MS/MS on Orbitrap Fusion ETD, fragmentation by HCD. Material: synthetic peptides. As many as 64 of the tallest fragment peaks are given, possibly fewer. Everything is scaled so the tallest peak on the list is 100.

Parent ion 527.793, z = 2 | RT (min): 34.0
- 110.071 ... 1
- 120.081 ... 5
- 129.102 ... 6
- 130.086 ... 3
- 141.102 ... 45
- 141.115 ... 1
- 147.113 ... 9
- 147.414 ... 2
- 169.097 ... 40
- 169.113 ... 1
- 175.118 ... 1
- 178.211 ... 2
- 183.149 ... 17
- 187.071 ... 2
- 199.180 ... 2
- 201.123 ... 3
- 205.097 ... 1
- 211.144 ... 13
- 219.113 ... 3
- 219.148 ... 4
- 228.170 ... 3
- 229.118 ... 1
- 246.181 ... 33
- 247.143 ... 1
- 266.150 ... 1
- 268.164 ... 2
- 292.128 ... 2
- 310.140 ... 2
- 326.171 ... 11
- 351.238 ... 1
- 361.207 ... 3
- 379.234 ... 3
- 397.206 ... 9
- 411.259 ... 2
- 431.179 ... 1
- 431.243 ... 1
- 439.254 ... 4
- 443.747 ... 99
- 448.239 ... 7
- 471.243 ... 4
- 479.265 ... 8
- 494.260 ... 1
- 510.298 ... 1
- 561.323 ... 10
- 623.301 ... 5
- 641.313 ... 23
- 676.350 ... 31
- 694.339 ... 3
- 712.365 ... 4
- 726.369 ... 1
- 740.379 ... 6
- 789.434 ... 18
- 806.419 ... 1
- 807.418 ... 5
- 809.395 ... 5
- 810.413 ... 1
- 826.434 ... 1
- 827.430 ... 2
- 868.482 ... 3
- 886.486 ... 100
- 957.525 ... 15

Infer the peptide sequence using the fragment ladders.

Neutral mass 1053.571 Da (precursor m/z 527.793, 2+).

y series, read from the C-terminus, beginning at water plus a proton (19.018):
y1 147.113: +128.095 = K
y2 246.181: +99.068 = V
y3 361.207: +115.026 = D
y4 448.239: +87.032 = S
y5 561.323: +113.084 = L/I
y6 676.350: +115.027 = D
y7 789.434: +113.084 = L/I
y8 886.486: +97.052 = P
y9 957.525: +71.039 = A
From the last y ion to the intact peptide (MH+): 97.05 = P

b series, read from the N-terminus, starting from a proton (1.007):
b2 169.097: +168.090 = perhaps A + P (order unknown)
b3 266.150: +97.053 = P
b4 379.234: +113.084 = L/I
b5 494.260: +115.026 = D
b(n) 809.395: +315.135 = perhaps E + W (order unknown)
MH+ minus water minus the last b ion: 227.17 = perhaps K + V (order unknown)

For the matched peptide, PAPLDLSDVK, the calculated mass is 1053.571 Da. Caveat: nothing in these steps tells L from I.

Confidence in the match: 0.99
Peak annotations:
  886.486 y8
  443.747 y8²⁺
  141.102 a2
  169.097 b2
  246.181 y2
  676.350 y6
  641.313 int. PLDLSD
  789.434 y7
  183.149 int. PL-CO
  957.525 y9
  211.144 int. PL
  326.171 int. PLD
  561.323 y5
  147.113 y1
  397.206 int. APLD
  479.265 y9²⁺
  448.239 y4
  129.102 y1-H2O
  809.395 b8
  439.254 int. PLDL
  201.123 int. LS
  228.170 y2-H2O
  130.086 y1-NH3
  361.207 y3
  868.482 y8-H2O
  379.234 b4
  431.179 int. DLSD
  494.260 b5
  229.118 int. LD
  266.150 b3
  351.238 a4